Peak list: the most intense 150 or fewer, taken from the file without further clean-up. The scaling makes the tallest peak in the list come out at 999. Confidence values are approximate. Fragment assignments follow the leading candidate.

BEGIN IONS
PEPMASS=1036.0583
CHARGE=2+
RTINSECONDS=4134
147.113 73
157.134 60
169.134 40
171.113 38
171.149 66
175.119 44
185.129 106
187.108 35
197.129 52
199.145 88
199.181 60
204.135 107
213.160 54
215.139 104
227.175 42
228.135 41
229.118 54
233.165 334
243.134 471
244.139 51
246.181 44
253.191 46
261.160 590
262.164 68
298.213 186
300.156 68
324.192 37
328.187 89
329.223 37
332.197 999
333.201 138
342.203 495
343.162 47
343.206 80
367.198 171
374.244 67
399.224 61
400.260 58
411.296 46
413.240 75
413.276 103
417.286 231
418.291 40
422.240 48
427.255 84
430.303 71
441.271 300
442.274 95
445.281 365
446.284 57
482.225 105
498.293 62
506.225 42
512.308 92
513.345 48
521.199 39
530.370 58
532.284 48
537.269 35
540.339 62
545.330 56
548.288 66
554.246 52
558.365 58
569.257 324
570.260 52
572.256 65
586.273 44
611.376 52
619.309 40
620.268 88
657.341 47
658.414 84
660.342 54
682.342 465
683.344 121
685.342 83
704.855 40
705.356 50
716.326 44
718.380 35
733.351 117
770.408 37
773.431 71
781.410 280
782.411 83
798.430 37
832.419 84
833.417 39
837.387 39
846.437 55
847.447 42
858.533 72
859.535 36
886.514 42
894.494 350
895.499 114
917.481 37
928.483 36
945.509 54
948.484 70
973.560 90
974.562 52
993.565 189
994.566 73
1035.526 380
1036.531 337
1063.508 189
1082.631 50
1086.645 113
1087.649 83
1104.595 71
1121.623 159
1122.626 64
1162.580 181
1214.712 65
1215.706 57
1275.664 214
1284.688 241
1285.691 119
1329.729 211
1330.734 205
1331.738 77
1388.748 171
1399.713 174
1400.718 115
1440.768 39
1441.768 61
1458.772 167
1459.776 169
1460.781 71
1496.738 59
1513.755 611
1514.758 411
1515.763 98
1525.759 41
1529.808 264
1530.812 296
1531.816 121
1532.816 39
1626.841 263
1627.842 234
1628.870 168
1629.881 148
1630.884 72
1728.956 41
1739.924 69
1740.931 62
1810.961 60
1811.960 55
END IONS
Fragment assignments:
mz,ion
147.11,y1
157.13,internal LA-CO
185.13,internal LA
187.11,y2-NH3
199.18,internal LI-CO
204.14,y2
213.16,internal VL
227.18,internal LI
228.14,internal IN
233.17,a2
261.16,b2
262.16,b2 iso1
298.21,internal LAL
332.20,b3
333.20,b3 iso1
343.16,internal IND
367.20,y3
411.30,internal LALI
413.28,internal LVLS
417.29,a4
418.29,a4 iso1
445.28,b4
446.28,b4 iso1
482.23,y4
506.23,internal INDY
521.20,internal NDYQ
530.37,a5
558.37,b5
569.26,y5
570.26,y5 iso1
682.34,y6
683.34,y6 iso1
770.41,b7-NH3
781.41,y7
782.41,y7 iso1
894.49,y8
895.50,y8 iso1
993.57,y9
994.57,y9 iso1
1104.60,y10-NH3
1121.62,y10
1122.63,y10 iso1
1284.69,y11
1285.69,y11 iso1
1399.71,y12
1400.72,y12 iso1
1496.74,y13-NH3
1513.76,y13
1514.76,y13 iso1
1515.76,y13 iso2
1626.84,y14
1627.84,y14 iso1
1739.92,y15
1740.93,y15 iso1
1810.96,y16
1811.96,y16 iso1
Top hit: FLALINDYQVLVLSDYGK (confidence 99%)
Modified residues: none; Monoisotopic mass: 2070.1037 Da; Share of listed intensity explained: 51%; Species: Cupriavidus necator; Residues whose order the peaks leave open: F1-L2

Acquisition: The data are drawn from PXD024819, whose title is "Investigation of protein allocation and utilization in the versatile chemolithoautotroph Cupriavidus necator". Source organism: Cupriavidus necator H16. Sample details: strain: H16 (DSM 428); genome: GCA_000009285.2; material: whole cells; setting: chemostat steady state; medium: minimal medium, ammonium limitation (fructose carbon source); dilution rate: 0.25 per hour. Peptides were generated by digestion with trypsin. Instrument: Q Exactive HF; fragmentation: HCD.